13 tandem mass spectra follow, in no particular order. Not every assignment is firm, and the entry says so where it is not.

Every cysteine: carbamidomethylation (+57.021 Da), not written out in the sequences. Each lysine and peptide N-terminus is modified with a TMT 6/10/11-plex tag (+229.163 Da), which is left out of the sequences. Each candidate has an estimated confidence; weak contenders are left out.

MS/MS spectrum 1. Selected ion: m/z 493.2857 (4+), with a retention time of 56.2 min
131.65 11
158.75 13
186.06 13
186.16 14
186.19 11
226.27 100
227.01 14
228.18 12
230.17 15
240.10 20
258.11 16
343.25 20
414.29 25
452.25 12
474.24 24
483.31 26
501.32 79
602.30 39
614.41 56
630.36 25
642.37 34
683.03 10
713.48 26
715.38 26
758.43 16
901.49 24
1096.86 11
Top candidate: LASIVEQVSVLQNQGR
Est. probability: 99%
Next best: none
Modified residues: only the fixed ones; Mass error: -1.1 ppm; Bond coverage: 9 of 15; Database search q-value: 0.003; Measured neutral mass: 1969.114 Da
Assigned peaks: 230.17 -> intact tag, 240.10 -> internal EQ-H2O, 258.11 -> internal EQ, 343.25 -> b1+, 414.29 -> b2+, 474.24 -> y4+, 483.31 -> b3-H2O+, 501.32 -> b3+, 602.30 -> y5+, 614.41 -> b4+, 713.48 -> b5+, 715.38 -> y6+, 901.49 -> y8+

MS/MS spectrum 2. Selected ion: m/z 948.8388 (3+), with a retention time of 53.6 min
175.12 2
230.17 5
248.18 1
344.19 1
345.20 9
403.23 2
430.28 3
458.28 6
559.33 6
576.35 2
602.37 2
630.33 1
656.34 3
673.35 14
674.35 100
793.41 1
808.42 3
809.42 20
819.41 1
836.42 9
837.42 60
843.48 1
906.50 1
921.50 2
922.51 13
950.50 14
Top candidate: TLDNVAIVEEEKMEAVPDVER
Est. probability: 60%
Next best: none
Measured neutral mass: 2843.495 Da
Assigned peaks: 175.12 -> y1+, 230.17 -> intact tag, 403.23 -> y3+, 559.33 -> b3+, 656.34 -> b4-NH3+, 843.48 -> b6+

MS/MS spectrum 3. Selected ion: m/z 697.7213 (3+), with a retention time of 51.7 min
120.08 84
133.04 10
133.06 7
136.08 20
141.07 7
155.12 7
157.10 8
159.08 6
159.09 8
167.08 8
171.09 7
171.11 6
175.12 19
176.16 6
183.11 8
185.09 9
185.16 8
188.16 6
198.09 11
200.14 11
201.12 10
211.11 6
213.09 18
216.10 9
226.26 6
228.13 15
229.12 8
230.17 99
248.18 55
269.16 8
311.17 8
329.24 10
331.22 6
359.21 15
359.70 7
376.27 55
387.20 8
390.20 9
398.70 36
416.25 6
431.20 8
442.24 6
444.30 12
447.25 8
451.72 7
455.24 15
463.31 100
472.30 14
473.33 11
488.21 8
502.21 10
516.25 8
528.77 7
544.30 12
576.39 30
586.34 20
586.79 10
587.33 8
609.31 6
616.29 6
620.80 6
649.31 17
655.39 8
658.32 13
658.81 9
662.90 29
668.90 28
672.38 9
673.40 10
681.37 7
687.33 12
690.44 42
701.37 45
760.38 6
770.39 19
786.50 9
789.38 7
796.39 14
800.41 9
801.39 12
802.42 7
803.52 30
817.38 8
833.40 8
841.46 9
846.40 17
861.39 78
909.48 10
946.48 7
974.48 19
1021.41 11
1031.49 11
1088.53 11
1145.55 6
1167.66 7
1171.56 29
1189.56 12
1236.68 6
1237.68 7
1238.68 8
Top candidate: EINDCIGGTVLNISK
Est. probability: 99%
Next best: none
Modified residues: only the fixed ones; Mass error: -1.3 ppm; Bond coverage: 14 of 14; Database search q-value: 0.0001; Measured neutral mass: 2090.142 Da
Assigned peaks: 133.04 -> imm(C(cam)), 198.09 -> internal GGT-H2O, 216.10 -> internal GGT, 228.13 -> internal IGG, 230.17 -> intact tag, 331.22 -> a1+, 359.21 -> b1+, 376.27 -> y1+, 444.30 -> a2+, 463.31 -> y2+, 472.30 -> b2+, 576.39 -> y3+, 586.34 -> b3+, 673.40 -> y4-NH3+, 690.44 -> y4+, 701.37 -> b4+, 786.50 -> y5-NH3+, 803.52 -> y5+, 833.40 -> a5+, 861.39 -> b5+, 946.48 -> a6+, 974.48 -> b6+, 1031.49 -> b7+, 1088.53 -> b8+, 1171.56 -> b9-H2O+, 1189.56 -> b9+

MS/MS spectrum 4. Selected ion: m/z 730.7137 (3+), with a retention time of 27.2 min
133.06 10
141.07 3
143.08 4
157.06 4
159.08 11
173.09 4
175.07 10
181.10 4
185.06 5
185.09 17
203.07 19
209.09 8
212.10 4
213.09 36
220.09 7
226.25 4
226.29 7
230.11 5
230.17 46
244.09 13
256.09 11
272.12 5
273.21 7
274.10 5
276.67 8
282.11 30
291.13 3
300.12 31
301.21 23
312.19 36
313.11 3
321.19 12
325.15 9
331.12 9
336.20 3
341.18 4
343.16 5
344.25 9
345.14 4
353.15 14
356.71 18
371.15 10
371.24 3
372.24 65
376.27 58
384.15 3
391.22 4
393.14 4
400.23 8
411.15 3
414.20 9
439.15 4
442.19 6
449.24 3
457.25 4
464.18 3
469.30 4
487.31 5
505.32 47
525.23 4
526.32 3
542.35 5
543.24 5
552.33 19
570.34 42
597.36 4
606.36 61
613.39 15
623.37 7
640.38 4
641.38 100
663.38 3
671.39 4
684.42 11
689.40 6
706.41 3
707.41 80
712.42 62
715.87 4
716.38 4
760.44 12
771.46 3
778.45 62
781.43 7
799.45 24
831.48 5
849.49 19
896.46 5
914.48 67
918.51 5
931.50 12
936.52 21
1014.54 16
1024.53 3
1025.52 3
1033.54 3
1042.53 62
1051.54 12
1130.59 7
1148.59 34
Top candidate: AAPTAASDQPDSAATTEK
Est. probability: 99%
Next best: none
Modified residues: only the fixed ones; Mass error: -1.1 ppm; Bond coverage: 17 of 17; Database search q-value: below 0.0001; Measured neutral mass: 2189.119 Da
Assigned peaks: 141.07 -> internal AS-H2O, 143.08 -> internal AA, 159.08 -> internal AS, 173.09 -> internal TA, 175.07 -> internal SD-CO, 185.06 -> internal SD-H2O, 185.09 -> internal PD-CO, 203.07 -> internal SD, 212.10 -> internal AAS-H2O, 213.09 -> internal PD, 230.11 -> internal AAS, 230.17 -> intact tag, 244.09 -> internal DQ, 256.09 -> internal ASD-H2O, 273.21 -> a1+, 274.10 -> internal ASD, 282.11 -> internal PDS-H2O, 300.12 -> internal PDS, 301.21 -> b1+, 313.11 -> internal SDQ-H2O, 331.12 -> internal SDQ, 341.18 -> internal APTA, 344.25 -> a2+, 345.14 -> internal AASD, 371.15 -> internal PDSA, 372.24 -> b2+, 376.27 -> y1+, 442.19 -> internal PDSAA, 469.30 -> b3+, 487.31 -> y2-H2O+, 505.32 -> y2+, 542.35 -> a4+, 552.33 -> b4-H2O+, 570.34 -> b4+, 606.36 -> y3+, 613.39 -> a5+, 623.37 -> b5-H2O+, 641.38 -> b5+, 684.42 -> a6+, 689.40 -> y4-H2O+, 707.41 -> y4+, 712.42 -> b6+, 760.44 -> y5-H2O+, 771.46 -> a7+, 778.45 -> y5+, 781.43 -> b7-H2O+, 799.45 -> b7+, 831.48 -> y6-H2O+, 849.49 -> y6+, 896.46 -> b8-H2O+, 914.48 -> b8+, 918.51 -> y7-H2O+, 936.52 -> y7+, 1014.54 -> a9+, 1024.53 -> b9-H2O+, 1025.52 -> b9-H2O+ 13C, 1042.53 -> b9+, 1051.54 -> y8+, 1130.59 -> y9-H2O+, 1148.59 -> y9+

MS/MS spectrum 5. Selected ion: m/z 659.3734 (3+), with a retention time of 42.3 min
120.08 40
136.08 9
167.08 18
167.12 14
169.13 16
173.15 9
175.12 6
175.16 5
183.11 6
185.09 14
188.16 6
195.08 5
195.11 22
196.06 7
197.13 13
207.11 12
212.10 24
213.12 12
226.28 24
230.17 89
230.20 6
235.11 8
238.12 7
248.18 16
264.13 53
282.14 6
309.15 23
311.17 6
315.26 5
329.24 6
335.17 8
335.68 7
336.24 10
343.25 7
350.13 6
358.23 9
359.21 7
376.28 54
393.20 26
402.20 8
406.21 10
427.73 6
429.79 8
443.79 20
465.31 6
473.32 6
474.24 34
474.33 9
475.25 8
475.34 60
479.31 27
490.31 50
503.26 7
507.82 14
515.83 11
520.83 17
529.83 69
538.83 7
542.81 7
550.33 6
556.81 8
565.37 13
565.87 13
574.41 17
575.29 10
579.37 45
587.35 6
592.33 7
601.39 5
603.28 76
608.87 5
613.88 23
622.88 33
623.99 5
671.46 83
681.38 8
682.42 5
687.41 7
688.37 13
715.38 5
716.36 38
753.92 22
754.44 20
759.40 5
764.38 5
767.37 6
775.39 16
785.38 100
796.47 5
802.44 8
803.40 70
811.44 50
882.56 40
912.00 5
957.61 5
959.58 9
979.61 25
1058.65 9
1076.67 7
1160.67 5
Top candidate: EDEISPPPPNPVVK
Est. probability: 99%
Next best: none
Modified residues: only the fixed ones; Mass error: -2.4 ppm; Bond coverage: 12 of 13; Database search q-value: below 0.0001; Measured neutral mass: 1975.098 Da
Assigned peaks: 230.17 -> intact tag, 264.13 -> internal SPP-H2O, 282.14 -> internal SPP, 309.15 -> internal PPN, 311.17 -> internal NPV, 336.24 -> y4++, 359.21 -> b1+, 376.28 -> y1+, 406.21 -> internal PPPN, 474.24 -> b2+, 475.34 -> y2+, 490.31 -> y7++, 503.26 -> internal PPPPN, 538.83 -> y8++, 574.41 -> y3+, 575.29 -> a3+, 603.28 -> b3+, 671.46 -> y4+, 688.37 -> a4+, 716.36 -> b4+, 785.38 -> b5-H2O+, 803.40 -> b5+, 882.56 -> y6+, 979.61 -> y7+, 1076.67 -> y8+

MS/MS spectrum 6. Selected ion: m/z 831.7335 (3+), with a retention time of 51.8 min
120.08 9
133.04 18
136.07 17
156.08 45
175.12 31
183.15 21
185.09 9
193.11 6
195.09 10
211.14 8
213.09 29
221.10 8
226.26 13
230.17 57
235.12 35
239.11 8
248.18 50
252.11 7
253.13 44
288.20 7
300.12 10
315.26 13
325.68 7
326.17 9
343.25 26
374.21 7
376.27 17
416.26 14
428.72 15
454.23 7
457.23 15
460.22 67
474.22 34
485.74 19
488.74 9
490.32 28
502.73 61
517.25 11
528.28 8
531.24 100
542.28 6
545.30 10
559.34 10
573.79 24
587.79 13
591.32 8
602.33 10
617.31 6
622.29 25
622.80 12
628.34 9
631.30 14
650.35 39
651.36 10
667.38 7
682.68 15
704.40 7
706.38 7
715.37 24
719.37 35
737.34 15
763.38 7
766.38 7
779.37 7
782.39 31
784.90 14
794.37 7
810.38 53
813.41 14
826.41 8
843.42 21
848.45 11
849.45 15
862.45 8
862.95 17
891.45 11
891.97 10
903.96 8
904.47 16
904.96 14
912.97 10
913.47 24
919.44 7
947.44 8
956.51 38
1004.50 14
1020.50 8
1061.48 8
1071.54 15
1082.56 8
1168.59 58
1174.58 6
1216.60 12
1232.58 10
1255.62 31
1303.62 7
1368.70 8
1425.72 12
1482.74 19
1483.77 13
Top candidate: IFCCHGGLSPDLQSM(ox)EQIR
Est. probability: 99%
Next best: none
Modified residues: oxidation on M15; Mass error: -1.1 ppm; Bond coverage: 15 of 18; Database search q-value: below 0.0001; Measured neutral mass: 2492.179 Da
Assigned peaks: 120.08 -> imm(F), 133.04 -> imm(C(cam)), 175.12 -> y1+, 230.17 -> intact tag, 252.11 -> internal HGG, 288.20 -> y2+, 300.12 -> internal SPD, 315.26 -> a1+, 326.17 -> internal PDL, 343.25 -> b1+, 416.26 -> y3+, 454.23 -> internal PDLQ, 474.22 -> b5++, 490.32 -> b2+, 502.73 -> b6++, 531.24 -> b7++, 545.30 -> y4+, 587.79 -> b8++, 631.30 -> b9++, 650.35 -> b3+, 715.37 -> y6-CH4SO+, 737.34 -> b11++, 779.37 -> y6+, 782.39 -> a4+, 810.38 -> b4+, 843.42 -> y7-CH4SO+, 919.44 -> a5+, 947.44 -> b5+, 956.51 -> y8-CH4SO+, 1020.50 -> y8+, 1061.48 -> b7+, 1071.54 -> y9-CH4SO+, 1168.59 -> y10-CH4SO+, 1174.58 -> b8+, 1232.58 -> y10+, 1255.62 -> y11-CH4SO+, 1368.70 -> y12-CH4SO+, 1482.74 -> y14-CH4SO+

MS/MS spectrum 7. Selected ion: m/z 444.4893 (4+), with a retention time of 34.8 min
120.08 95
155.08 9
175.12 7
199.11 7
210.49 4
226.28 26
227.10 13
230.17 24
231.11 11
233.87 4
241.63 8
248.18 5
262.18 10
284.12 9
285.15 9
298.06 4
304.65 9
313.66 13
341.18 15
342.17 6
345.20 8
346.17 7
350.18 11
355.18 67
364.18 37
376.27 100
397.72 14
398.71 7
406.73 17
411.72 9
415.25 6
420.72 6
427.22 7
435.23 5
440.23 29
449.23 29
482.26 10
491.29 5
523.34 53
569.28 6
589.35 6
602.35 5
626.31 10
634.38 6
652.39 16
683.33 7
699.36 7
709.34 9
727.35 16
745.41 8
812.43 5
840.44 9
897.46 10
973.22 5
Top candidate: DHSGTLGPEEFK
Est. probability: 99%
Next best: none
Modified residues: only the fixed ones; Mass error: -1.2 ppm; Bond coverage: 10 of 11; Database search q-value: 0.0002; Measured neutral mass: 1773.928 Da
Assigned peaks: 120.08 -> imm(F), 155.08 -> internal GP, 227.10 -> internal PE, 230.17 -> intact tag, 241.63 -> b2++, 262.18 -> y2++, 284.12 -> internal GPE, 285.15 -> b3++, 304.65 -> b4-H2O++, 313.66 -> b4++, 345.20 -> b1+, 355.18 -> b5-H2O++, 364.18 -> b5++, 376.27 -> y1+, 411.72 -> b6-H2O++, 420.72 -> b6++, 440.23 -> p-NH3++++, 449.23 -> b7++, 482.26 -> b2+, 523.34 -> y2+, 569.28 -> b3+, 626.31 -> b4+, 634.38 -> y3-H2O+, 652.39 -> y3+, 699.36 -> a5+, 709.34 -> b5-H2O+, 727.35 -> b5+, 840.44 -> b6+, 897.46 -> b7+

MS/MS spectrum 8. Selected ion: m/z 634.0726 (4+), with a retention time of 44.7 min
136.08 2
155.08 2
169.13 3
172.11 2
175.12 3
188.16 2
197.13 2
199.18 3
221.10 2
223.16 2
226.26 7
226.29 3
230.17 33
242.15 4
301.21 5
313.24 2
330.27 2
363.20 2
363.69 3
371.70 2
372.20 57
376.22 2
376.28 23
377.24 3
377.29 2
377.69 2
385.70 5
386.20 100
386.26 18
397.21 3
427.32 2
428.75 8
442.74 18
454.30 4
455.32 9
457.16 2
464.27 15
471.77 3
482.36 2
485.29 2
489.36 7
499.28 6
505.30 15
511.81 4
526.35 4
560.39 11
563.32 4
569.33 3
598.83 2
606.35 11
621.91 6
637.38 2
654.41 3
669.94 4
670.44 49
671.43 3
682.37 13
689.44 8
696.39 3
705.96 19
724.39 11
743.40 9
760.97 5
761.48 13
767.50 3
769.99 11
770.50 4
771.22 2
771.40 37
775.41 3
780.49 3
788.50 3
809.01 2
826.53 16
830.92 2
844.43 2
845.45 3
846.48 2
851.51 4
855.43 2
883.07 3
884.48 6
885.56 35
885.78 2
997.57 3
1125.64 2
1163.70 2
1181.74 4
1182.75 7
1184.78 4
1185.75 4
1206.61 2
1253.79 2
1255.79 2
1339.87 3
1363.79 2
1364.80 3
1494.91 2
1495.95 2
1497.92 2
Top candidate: AYPYMEGEPEDDVYLKR
Est. probability: 90%
Next best: none
Modified residues: only the fixed ones; Mass error: +0.0 ppm; Bond coverage: 10 of 16; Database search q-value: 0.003; Measured neutral mass: 2532.261 Da
Assigned peaks: 136.08 -> imm(Y), 175.12 -> y1+, 230.17 -> intact tag, 301.21 -> b1+, 454.30 -> y5++, 464.27 -> b2+, 511.81 -> y6++, 569.33 -> y7++, 682.37 -> y9++, 696.39 -> a4+, 724.39 -> b4+, 775.41 -> y11++, 830.92 -> y12-H2O++, 855.43 -> b5+

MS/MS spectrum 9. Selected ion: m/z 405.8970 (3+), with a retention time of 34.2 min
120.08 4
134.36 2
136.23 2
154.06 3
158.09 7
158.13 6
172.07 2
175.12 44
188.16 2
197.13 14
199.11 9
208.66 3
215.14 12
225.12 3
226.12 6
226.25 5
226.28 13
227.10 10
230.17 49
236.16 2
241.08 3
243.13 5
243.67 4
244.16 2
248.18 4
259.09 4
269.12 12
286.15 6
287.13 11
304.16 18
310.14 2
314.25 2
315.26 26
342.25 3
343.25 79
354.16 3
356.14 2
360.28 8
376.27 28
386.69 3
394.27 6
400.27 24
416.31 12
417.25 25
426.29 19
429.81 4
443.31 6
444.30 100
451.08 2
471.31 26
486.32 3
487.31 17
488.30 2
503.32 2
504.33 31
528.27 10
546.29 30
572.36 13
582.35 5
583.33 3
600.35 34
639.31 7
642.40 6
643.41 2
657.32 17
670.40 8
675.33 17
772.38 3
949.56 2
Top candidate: LTPEEIER
Est. probability: 98%
Next best: none
Modified residues: only the fixed ones; Mass error: -1.5 ppm; Bond coverage: 7 of 7; Measured neutral mass: 1214.669 Da
Assigned peaks: 158.09 -> y1-NH3+, 175.12 -> y1+, 199.11 -> internal TP, 215.14 -> internal EI-CO, 225.12 -> internal EI-H2O, 227.10 -> internal PE, 230.17 -> intact tag, 241.08 -> internal EE-H2O, 243.13 -> internal EI, 259.09 -> internal EE, 286.15 -> y2-H2O+, 287.13 -> y2-NH3+, 304.16 -> y2+, 315.26 -> a1+, 343.25 -> b1+, 356.14 -> internal PEE, 386.69 -> y6++, 416.31 -> a2+, 417.25 -> y3+, 426.29 -> b2-H2O+, 444.30 -> b2+, 528.27 -> y4-H2O+, 546.29 -> y4+, 642.40 -> a4+, 657.32 -> y5-H2O+, 670.40 -> b4+, 675.33 -> y5+, 772.38 -> y6+

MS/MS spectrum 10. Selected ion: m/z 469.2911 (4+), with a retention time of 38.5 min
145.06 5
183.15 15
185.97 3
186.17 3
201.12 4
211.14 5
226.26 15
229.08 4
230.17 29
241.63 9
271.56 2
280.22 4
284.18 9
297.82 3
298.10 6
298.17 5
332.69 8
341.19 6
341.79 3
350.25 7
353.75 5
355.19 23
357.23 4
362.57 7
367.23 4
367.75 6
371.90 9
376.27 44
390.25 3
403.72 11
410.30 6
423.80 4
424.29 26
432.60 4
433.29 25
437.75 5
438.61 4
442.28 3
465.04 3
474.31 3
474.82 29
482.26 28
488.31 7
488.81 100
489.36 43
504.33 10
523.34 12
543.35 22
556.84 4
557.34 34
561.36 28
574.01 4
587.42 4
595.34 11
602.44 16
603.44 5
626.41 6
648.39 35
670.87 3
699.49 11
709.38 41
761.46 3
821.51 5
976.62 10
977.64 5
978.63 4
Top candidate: KFLEHLSGAGK
Est. probability: 99%
Next best: none
Modified residues: only the fixed ones; Mass error: -2.2 ppm; Bond coverage: 10 of 10; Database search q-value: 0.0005; Measured neutral mass: 1873.135 Da
Assigned peaks: 145.06 -> internal SG, 201.12 -> internal LS, 230.17 -> intact tag, 367.75 -> b2++, 371.90 -> b5+++, 376.27 -> y1+, 424.29 -> b3++, 433.29 -> y2+, 438.61 -> b7+++, 465.04 -> p-NH3++++, 488.81 -> b4++, 504.33 -> y3+, 543.35 -> y4-H2O+, 557.34 -> b5++, 561.36 -> y4+, 587.42 -> b1+, 648.39 -> y5+, 761.46 -> y6+, 976.62 -> b4+

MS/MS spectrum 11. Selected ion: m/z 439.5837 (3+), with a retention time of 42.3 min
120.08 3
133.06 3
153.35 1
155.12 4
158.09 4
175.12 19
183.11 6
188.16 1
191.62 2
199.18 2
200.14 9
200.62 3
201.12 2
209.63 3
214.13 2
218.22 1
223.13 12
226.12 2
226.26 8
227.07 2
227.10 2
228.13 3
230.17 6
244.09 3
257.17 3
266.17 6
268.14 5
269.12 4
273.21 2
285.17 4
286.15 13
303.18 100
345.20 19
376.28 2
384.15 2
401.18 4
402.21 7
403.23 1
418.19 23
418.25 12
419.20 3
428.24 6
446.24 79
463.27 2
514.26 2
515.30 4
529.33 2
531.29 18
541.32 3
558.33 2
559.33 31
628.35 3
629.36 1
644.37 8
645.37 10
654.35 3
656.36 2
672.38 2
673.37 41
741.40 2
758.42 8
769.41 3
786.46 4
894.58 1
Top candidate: DTINLLDQR
Est. probability: 99%
Next best: none
Modified residues: only the fixed ones; Mass error: -0.5 ppm; Bond coverage: 7 of 8; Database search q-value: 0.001; Measured neutral mass: 1315.729 Da
Assigned peaks: 158.09 -> y1-NH3+, 175.12 -> y1+, 200.14 -> internal IN-CO, 228.13 -> internal IN, 230.17 -> intact tag, 285.17 -> y2-H2O+, 286.15 -> y2-NH3+, 303.18 -> y2+, 345.20 -> b1+, 401.18 -> y3-NH3+, 446.24 -> b2+, 514.26 -> y4-NH3+, 531.29 -> y4+, 541.32 -> b3-H2O+, 559.33 -> b3+, 644.37 -> y5+, 645.37 -> a4+, 673.37 -> b4+, 758.42 -> y6+, 786.46 -> b5+

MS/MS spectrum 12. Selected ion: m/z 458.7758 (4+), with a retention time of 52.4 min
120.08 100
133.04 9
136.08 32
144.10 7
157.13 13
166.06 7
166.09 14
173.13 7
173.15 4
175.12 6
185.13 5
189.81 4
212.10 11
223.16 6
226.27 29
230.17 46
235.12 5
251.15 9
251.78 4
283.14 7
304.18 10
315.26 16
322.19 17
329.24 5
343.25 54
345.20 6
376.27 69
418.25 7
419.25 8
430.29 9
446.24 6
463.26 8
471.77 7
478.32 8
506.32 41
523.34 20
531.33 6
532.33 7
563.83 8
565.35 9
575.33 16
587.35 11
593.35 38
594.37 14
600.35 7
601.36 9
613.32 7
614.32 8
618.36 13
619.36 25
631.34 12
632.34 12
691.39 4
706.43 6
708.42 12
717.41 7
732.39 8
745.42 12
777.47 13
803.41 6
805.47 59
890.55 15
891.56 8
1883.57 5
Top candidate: LYSLALHPNAFK
Est. probability: 99%
Next best: none
Modified residues: only the fixed ones; Mass error: -1.1 ppm; Bond coverage: 10 of 11; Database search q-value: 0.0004; Measured neutral mass: 1831.074 Da
Assigned peaks: 120.08 -> imm(F), 136.08 -> imm(Y), 157.13 -> internal LA-CO, 185.13 -> internal LA, 212.10 -> internal PN, 223.16 -> internal LH-CO, 230.17 -> intact tag, 235.12 -> internal HP, 251.15 -> internal LH, 283.14 -> internal PNA, 315.26 -> a1+, 322.19 -> internal ALH, 343.25 -> b1+, 376.27 -> y1+, 471.77 -> y6++, 478.32 -> a2+, 506.32 -> b2+, 523.34 -> y2+, 563.83 -> y8++, 565.35 -> a3+, 575.33 -> b3-H2O+, 593.35 -> b3+, 691.39 -> y4-NH3+, 706.43 -> b4+, 708.42 -> y4+, 745.42 -> y11++, 777.47 -> b5+, 805.47 -> y5+, 890.55 -> b6+

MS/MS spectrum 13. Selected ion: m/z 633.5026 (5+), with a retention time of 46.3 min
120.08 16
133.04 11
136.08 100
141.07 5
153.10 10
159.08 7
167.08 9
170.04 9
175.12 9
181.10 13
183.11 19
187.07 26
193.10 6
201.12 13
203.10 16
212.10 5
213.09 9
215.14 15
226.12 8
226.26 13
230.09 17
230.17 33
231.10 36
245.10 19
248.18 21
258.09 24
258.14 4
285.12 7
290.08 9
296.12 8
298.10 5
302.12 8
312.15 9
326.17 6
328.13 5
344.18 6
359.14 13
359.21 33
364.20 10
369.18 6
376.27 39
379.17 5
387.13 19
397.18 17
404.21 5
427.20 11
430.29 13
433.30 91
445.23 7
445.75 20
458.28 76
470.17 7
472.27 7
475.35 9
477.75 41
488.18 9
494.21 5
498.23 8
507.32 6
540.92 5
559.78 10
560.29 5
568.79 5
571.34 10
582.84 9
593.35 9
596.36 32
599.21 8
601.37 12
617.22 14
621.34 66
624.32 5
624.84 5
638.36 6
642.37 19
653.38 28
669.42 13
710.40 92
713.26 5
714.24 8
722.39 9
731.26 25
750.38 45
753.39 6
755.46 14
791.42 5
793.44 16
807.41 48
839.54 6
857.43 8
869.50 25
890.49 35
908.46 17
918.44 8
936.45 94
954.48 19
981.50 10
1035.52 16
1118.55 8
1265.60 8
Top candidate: EVYEGEVTELTPCETENPM(ox)GGYGK
Est. probability: 99%
Next best: none
Modified residues: oxidation on M19; Mass error: -0.4 ppm; Bond coverage: 15 of 23; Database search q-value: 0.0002; Measured neutral mass: 3162.477 Da
Assigned peaks: 133.04 -> imm(C(cam)), 136.08 -> imm(Y), 159.08 -> internal EG-CO, 183.11 -> internal VT-H2O, 187.07 -> internal EG, 201.12 -> internal VT, 203.10 -> internal TE-CO, 212.10 -> internal NP, 213.09 -> internal TE-H2O, 215.14 -> internal LT, 230.09 -> internal PC-CO, 230.17 -> intact tag, 231.10 -> internal TE, 245.10 -> internal PM(ox), 258.09 -> internal PC, 290.08 -> internal CE, 302.12 -> internal PM(ox)G, 326.17 -> internal TEL-H2O, 344.18 -> internal TEL, 359.14 -> internal TPC, 359.21 -> b1+, 376.27 -> y1+, 387.13 -> internal PCE, 430.29 -> a2+, 433.30 -> y2+, 445.23 -> internal TELT, 445.75 -> y7-CH4SO++, 458.28 -> b2+, 477.75 -> y7++, 488.18 -> internal TPCE, 593.35 -> a3+, 596.36 -> y3+, 617.22 -> internal PCETE, 621.34 -> b3+, 653.38 -> y4+, 710.40 -> y5+, 722.39 -> a4+, 750.38 -> b4+, 793.44 -> y6-CH4SO+, 807.41 -> b5+, 857.43 -> y6+, 890.49 -> y7-CH4SO+, 908.46 -> a6+, 918.44 -> b6-H2O+, 936.45 -> b6+, 954.48 -> y7+, 1035.52 -> b7+, 1118.55 -> b8-H2O+, 1265.60 -> b9+

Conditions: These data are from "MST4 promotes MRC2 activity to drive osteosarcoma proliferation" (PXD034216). The biological source of the sample is Homo sapiens. Recorded for this sample: strain: SaOS-2; material: osteosarcoma cells; tmt mix: MST4 overexpression and empty vector control, three replicates each. Protein digestion was performed with trypsin. These are HCD spectra acquired on Orbitrap Fusion.